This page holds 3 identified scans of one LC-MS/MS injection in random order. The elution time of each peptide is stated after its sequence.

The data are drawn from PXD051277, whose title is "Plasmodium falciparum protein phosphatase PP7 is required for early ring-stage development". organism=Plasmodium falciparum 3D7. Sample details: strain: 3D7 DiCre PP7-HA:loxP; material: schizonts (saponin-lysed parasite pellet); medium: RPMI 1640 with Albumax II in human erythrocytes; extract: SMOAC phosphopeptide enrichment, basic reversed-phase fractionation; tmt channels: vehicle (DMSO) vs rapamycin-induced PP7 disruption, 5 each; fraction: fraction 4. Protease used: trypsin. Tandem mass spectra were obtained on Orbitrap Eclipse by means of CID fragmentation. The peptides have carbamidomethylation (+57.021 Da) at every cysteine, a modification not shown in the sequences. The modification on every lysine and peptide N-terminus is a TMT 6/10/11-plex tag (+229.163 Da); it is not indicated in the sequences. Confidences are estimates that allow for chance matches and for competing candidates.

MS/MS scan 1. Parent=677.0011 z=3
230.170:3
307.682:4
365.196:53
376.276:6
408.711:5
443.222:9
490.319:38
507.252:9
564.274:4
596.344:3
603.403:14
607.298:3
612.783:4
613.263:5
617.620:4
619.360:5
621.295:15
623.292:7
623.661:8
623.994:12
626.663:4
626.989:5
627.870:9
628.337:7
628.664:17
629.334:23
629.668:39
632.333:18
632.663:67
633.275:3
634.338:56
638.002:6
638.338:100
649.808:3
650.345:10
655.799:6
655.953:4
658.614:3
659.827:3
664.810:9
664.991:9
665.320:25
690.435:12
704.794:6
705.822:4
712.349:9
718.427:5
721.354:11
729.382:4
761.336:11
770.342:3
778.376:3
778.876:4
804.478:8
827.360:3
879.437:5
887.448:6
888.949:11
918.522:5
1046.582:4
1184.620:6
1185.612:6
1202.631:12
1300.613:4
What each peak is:
| m/z | ion |
|---|---|
| 376.276 | y1 |
| 490.319 | y2 |
| 603.403 | y3 |
| 690.435 | y4 |
| 804.478 | y5 |
| 918.522 | y6 |
| 1046.582 | y7 |
| 607.298 | y8^2 |
| 1300.613 | y9 |
| 307.682 | b3^2 |
| 729.382 | b4 |
| 365.196 | b4^2 |
| 408.711 | b5^2 |
| 613.263 | b8^2 |
| 770.342 | b11^2 |
| 827.360 | b12^2 |
| 1202.631 | y9-H3PO4 |
| 596.344 | b3-H2O |
| 443.222 | b6-H3PO4^2 |
| 507.252 | b7-H3PO4^2 |
| 564.274 | b8-H3PO4^2 |
| 621.295 | b9-H3PO4^2 |
| 664.810 | b10-H3PO4^2 |
| 704.794 | b10-H2O^2 |
| 721.354 | b11-H3PO4^2 |
| 761.336 | b11-H2O^2 |
| 778.376 | b12-H3PO4^2 |
| 230.170 | whole tag |
| 778.876 | b12-H3PO4^2+i |
Proposed sequence: NRNDSS(+79.97)QNNSINK 0.95
Retention time: 25.6 min

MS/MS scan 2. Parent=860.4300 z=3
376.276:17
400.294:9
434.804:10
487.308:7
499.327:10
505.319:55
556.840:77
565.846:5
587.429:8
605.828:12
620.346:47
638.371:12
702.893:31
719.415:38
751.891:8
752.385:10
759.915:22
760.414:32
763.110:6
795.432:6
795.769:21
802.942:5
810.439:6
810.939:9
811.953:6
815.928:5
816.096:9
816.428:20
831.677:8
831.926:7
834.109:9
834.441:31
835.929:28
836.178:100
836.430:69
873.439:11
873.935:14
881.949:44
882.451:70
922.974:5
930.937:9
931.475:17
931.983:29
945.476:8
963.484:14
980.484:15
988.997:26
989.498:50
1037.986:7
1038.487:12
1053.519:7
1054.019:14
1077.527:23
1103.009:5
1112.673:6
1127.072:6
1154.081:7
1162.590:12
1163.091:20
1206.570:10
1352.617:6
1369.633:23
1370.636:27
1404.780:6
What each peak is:
| m/z | ion |
|---|---|
| 376.276 | y1 |
| 505.319 | y2 |
| 620.346 | y3 |
| 719.415 | y4 |
| 834.441 | y5 |
| 963.484 | y6 |
| 1077.527 | y7 |
| 1206.570 | y8 |
| 1369.633 | y9 |
| 587.429 | b1 |
| 400.294 | b3^2 |
| 605.828 | b6^2 |
| 930.937 | b11^2 |
| 1037.986 | b13^2 |
| 487.308 | y2-H2O |
| 816.428 | y5-H2O |
| 945.476 | y6-H2O |
| 1352.617 | y9-NH3 |
| 434.804 | b4-H3PO4^2 |
| 499.327 | b5-H3PO4^2 |
| 1112.673 | b6-H3PO4 |
| 556.840 | b6-H3PO4^2 |
| 638.371 | b7-H3PO4^2 |
| 1404.780 | b8-H3PO4 |
| 702.893 | b8-H3PO4^2 |
| 759.915 | b9-H3PO4^2 |
| 881.949 | b11-H3PO4^2 |
| 931.475 | b12-H3PO4^2 |
| 988.997 | b13-H3PO4^2 |
| 1053.519 | b14-H3PO4^2 |
| 760.414 | b9-H3PO4^2+i |
| 882.451 | b11-H3PO4^2+i |
| 931.983 | b12-H3PO4^2+i |
| 989.498 | b13-H3PO4^2+i |
| 1038.487 | b13^2+i |
| 1054.019 | b14-H3PO4^2+i |
| 1370.636 | y9+i |
Proposed sequence: KVIS(+79.97)EDYENEDVDEK 0.99
Retention time: 77.0 min

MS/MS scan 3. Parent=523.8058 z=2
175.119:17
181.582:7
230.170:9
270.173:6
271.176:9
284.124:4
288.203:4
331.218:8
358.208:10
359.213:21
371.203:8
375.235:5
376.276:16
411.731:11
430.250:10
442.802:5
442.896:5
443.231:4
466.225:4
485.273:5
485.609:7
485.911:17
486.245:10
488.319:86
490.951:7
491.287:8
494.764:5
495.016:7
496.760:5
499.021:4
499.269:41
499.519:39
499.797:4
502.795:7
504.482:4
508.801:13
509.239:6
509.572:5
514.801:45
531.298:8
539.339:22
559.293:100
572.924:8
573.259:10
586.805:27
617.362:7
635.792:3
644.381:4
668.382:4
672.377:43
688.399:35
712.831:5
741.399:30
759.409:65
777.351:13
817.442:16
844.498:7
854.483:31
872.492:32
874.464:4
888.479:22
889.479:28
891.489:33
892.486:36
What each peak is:
| m/z | ion |
|---|---|
| 175.119 | y1 |
| 288.203 | y2 |
| 375.235 | y3 |
| 488.319 | y4 |
| 617.362 | y5 |
| 688.399 | y6 |
| 359.213 | b1 |
| 430.250 | b2 |
| 559.293 | b3 |
| 672.377 | b4 |
| 759.409 | b5 |
| 872.492 | b6 |
| 271.176 | y2-NH3 |
| 358.208 | y3-NH3 |
| 741.399 | b5-H2O |
| 854.483 | b6-H2O |
| 331.218 | a1 |
| 531.298 | a3 |
| 644.381 | a4 |
| 844.498 | a6 |
| 514.801 | precursor-H2O^2 |
| 230.170 | whole tag |
Proposed sequence: EAEISLR 0.99
Retention time: 45.2 min